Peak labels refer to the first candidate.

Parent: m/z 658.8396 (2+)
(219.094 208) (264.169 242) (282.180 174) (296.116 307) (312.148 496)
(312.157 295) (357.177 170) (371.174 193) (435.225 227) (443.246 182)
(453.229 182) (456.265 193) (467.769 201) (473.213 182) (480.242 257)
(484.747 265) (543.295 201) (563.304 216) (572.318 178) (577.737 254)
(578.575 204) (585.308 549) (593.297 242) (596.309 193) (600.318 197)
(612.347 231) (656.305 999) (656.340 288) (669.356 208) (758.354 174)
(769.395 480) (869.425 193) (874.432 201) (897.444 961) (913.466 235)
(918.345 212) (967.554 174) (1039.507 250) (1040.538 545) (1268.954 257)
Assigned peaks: y2 +AE = 219.094, y9 = 874.432, b4 = 443.246, b10 = 967.554, b3-H2O = 312.157
Match: DTLLAPLATAMAE, probability 55%; else another sequence or form, probability 45%
Observed mass: 1315.665 Da

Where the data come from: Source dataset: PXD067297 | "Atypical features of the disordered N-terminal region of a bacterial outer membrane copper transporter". Species of origin: Caulobacter vibrioides NA1000. Experimental condition: strain: NA1000; medium: PYE. The proteins underwent trypsin digestion. MS used: timsTOF Pro.